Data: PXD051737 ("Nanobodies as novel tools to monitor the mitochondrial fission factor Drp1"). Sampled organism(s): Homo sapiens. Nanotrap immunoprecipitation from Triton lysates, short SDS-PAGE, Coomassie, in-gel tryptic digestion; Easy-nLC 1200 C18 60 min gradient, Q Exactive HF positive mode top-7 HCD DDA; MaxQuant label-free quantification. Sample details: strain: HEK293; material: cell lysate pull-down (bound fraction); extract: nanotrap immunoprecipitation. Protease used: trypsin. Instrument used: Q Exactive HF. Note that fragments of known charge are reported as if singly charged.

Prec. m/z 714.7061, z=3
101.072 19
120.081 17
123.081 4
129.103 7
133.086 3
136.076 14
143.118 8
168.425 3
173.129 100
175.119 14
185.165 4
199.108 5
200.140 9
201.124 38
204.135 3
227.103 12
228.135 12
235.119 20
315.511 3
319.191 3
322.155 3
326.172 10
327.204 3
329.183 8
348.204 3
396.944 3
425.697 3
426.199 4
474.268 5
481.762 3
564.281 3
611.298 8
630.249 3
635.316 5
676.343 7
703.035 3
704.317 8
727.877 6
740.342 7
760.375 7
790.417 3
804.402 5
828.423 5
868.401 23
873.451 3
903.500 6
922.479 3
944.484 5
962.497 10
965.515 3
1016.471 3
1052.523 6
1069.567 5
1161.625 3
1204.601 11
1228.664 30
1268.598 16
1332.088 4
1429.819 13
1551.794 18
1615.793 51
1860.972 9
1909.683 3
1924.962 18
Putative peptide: TVQVVPHITDAIQEW[+3.9949]VM[+15.9949]R
Posterior probability: 0.90
Close rivals: none found
Formula: C94H152N26O29S | Monoisotopic mass: 2141.0939 Da | Precursor error: +1.2 ppm | Explained intensity: 64% | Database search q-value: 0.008 | Organism: Homo sapiens | Measured neutral mass: 2141.096 Da | Residues whose order the peaks leave open: T1-V2, P6-I8, T9-D10, W15-V16
What each peak is:
101.072 19 immonium Q
120.081 17 n/a
123.081 4 n/a
129.103 7 n/a
133.086 3 n/a
136.076 14 n/a
143.118 8 n/a
168.425 3 n/a
173.129 100 a2
175.119 14 y1
185.165 4 n/a
199.108 5 n/a
200.140 9 int VQ-CO
201.124 38 b2
204.135 3 n/a
227.103 12 n/a
228.135 12 int VQ
235.119 20 int PH
315.511 3 n/a
319.191 3 n/a
322.155 3 y2
326.172 10 n/a
327.204 3 int VQV
329.183 8 b3
348.204 3 int PHI
396.944 3 n/a
425.697 3 y6-H2O++
426.199 4 n/a
474.268 5 n/a
481.762 3 n/a
564.281 3 int PHITD
611.298 8 y4
630.249 3 n/a
635.316 5 int PHITDA
676.343 7 y5-CH4SO
703.035 3 n/a
704.317 8 n/a
727.877 6 n/a
740.342 7 y5
760.375 7 n/a
790.417 3 n/a
804.402 5 y6-CH4SO
828.423 5 n/a
868.401 23 y6
873.451 3 n/a
903.500 6 n/a
922.479 3 n/a
944.484 5 n/a
962.497 10 y16-H2O++
965.515 3 n/a
1016.471 3 n/a
1052.523 6 y8
1069.567 5 n/a
1161.625 3 b11
1204.601 11 y10-CH4SO
1228.664 30 n/a
1268.598 16 y10
1332.088 4 n/a
1429.819 13 n/a
1551.794 18 y13-CH4SO
1615.793 51 y13
1860.972 9 n/a
1909.683 3 n/a
1924.962 18 y16-NH3